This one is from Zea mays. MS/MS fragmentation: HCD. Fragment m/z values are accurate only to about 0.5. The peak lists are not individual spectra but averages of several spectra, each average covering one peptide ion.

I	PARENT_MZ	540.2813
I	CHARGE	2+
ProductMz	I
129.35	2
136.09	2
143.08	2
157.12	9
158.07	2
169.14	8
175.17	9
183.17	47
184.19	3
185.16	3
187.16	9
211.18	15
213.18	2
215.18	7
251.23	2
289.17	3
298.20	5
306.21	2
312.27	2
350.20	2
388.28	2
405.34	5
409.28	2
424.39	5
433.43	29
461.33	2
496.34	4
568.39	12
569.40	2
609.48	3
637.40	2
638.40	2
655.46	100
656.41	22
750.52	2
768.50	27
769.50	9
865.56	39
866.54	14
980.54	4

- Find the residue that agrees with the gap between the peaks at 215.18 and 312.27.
  Delta = 97.09; match: proline (P) (residue mass 97.05).

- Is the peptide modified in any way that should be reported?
  Nope.

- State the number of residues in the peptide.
  9 residues.

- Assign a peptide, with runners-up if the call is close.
  VDPISYVMR
Certainty: 99%

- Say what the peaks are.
  136.09 (immonium Y); 157.12 (y1-H2O+); 175.17 (y1+); 187.16 (a2+); 215.18 (b2+); 289.17 (y2-NH3+); 306.21 (y2+); 312.27 (b3+); 388.28 (y3-NH3+); 405.34 (y3+); 424.39 (y7-H2O++); 433.43 (y7++); 568.39 (y4+); 569.40 (y4+ isotope); 637.40 (y5-H2O+); 655.46 (y5+); 656.41 (y5+ isotope); 750.52 (y6-H2O+); 768.50 (y6+); 769.50 (y6+ isotope); 865.56 (y7+); 866.54 (y7+ isotope); 980.54 (y8+)